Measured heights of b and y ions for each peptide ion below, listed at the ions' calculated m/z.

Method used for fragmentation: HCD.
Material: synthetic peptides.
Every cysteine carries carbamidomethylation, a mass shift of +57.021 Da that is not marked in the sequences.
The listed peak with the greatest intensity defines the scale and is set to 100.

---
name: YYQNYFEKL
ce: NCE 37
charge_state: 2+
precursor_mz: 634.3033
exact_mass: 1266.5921
mz_values: [132.102, 260.197, 327.134, 389.239, 455.193, 536.308, 569.235, 699.371, 732.299, 813.414, 941.473, 1104.536]
intensity_values: [11, 100, 22, 31, 11, 35, 16, 21, 3, 28, 16, 13]
assignment: ["y1", "y2", "b2", "y3", "b3", "y4", "b4", "y5", "b5", "y6", "y7", "y8"]

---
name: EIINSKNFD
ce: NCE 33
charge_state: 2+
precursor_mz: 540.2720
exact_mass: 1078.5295
mz_values: [134.045, 243.134, 281.113, 395.156, 419.209, 523.251, 610.283, 724.326, 799.431, 837.410, 950.494]
intensity_values: [15, 62, 14, 6, 8, 36, 66, 100, 11, 56, 5]
assignment: ["y1", "b2", "y2", "y3", "y7²⁺", "y4", "y5", "y6", "b7", "y7", "y8"]

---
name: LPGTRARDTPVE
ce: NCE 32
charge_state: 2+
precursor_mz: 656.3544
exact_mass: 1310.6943
mz_values: [148.060, 211.144, 247.129, 344.182, 376.730, 434.243, 445.229, 484.767, 522.775, 525.314, 551.286, 582.828, 599.812, 716.357, 752.453, 787.394, 867.480, 1101.565]
intensity_values: [7, 5, 5, 21, 6, 100, 40, 17, 2, 5, 8, 25, 22, 2, 1, 7, 18, 1]
assignment: ["y1", "b2", "y2", "y3", "b7²⁺", "b8²⁺", "y4", "b9²⁺", "y9²⁺", "b5", "y10²⁺", "b11²⁺", "y11²⁺", "y6", "b7", "y7", "b8", "y10"]

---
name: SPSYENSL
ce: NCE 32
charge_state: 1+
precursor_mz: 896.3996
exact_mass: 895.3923
mz_values: [185.092, 219.134, 272.124, 333.177, 435.187, 564.230, 625.283, 678.273, 765.305, 809.368]
intensity_values: [75, 16, 65, 15, 40, 100, 8, 29, 21, 16]
assignment: ["b2", "y2", "b3", "y3", "b4", "b5", "y5", "b6", "b7", "y7"]

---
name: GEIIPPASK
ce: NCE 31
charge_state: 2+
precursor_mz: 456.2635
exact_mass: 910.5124
mz_values: [187.071, 234.145, 250.147, 300.155, 305.182, 402.235, 499.287, 612.372, 725.456]
intensity_values: [21, 2, 5, 23, 1, 11, 100, 17, 5]
assignment: ["b2", "y2", "y5²⁺", "b3", "y3", "y4", "y5", "y6", "y7"]

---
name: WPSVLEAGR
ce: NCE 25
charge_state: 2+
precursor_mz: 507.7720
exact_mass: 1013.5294
mz_values: [175.119, 232.140, 284.139, 303.178, 371.171, 414.732, 432.220, 470.240, 545.304, 583.324, 644.373, 712.366, 731.405, 828.457]
intensity_values: [2, 6, 23, 19, 6, 100, 21, 3, 47, 1, 52, 1, 76, 98]
assignment: ["y1", "y2", "b2", "y3", "b3", "y8²⁺", "y4", "b4", "y5", "b5", "y6", "b6", "y7", "y8"]

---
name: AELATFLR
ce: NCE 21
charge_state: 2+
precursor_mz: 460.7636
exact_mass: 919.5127
mz_values: [175.119, 201.087, 288.203, 314.171, 360.724, 385.208, 425.245, 435.271, 486.256, 536.319, 607.356, 720.440, 849.483]
intensity_values: [4, 97, 4, 31, 17, 11, 3, 14, 2, 49, 76, 100, 2]
assignment: ["y1", "b2", "y2", "b3", "y6²⁺", "b4", "y7²⁺", "y3", "b5", "y4", "y5", "y6", "y7"]

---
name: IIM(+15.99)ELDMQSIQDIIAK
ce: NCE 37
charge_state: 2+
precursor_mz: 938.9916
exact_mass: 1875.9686
mz_values: [147.113, 218.150, 227.175, 331.234, 374.211, 444.318, 503.253, 559.345, 687.404, 887.520, 1015.578, 1146.619, 1261.646]
intensity_values: [46, 100, 89, 56, 87, 30, 55, 36, 38, 32, 30, 18, 27]
assignment: ["y1", "y2", "b2", "y3", "b3", "y4", "b4", "y5", "y6", "y8", "y9", "y10", "y11"]

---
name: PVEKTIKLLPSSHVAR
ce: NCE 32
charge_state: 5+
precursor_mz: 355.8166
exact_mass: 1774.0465
mz_values: [173.116, 175.119, 197.128, 241.645, 246.156, 251.805, 278.160, 285.161, 303.864, 326.171, 328.677, 345.224, 377.204, 398.750, 433.746, 454.266, 455.292, 482.283, 511.834, 554.335, 555.314, 569.315, 656.347, 668.398, 753.400, 796.493]
intensity_values: [1, 29, 26, 54, 38, 23, 3, 28, 2, 15, 58, 62, 100, 9, 3, 13, 11, 28, 1, 2, 6, 43, 75, 4, 10, 2]
assignment: ["y3²⁺", "y1", "b2", "y4²⁺", "y2", "y7³⁺", "b5²⁺", "y5²⁺", "b8³⁺", "b3", "y6²⁺", "y3", "y7²⁺", "b7²⁺", "y8²⁺", "b4", "b8²⁺", "y4", "b9²⁺", "y10²⁺", "b5", "y5", "y6", "b6", "y7", "b7"]

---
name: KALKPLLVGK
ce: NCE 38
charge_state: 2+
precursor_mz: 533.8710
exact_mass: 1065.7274
mz_values: [147.113, 200.139, 204.134, 303.203, 313.223, 313.715, 377.763, 382.773, 416.287, 441.318, 469.823, 529.371, 538.371, 626.424, 651.455, 754.519, 764.539, 863.608, 867.603, 920.629, 938.640]
intensity_values: [37, 11, 100, 46, 26, 2, 2, 2, 24, 28, 4, 7, 2, 96, 11, 24, 17, 13, 17, 2, 20]
assignment: ["y1", "b2", "y2", "y3", "b3", "y6²⁺", "y7²⁺", "b7²⁺", "y4", "b4", "y9²⁺", "y5", "b5", "y6", "b6", "y7", "b7", "b8", "y8", "b9", "y9"]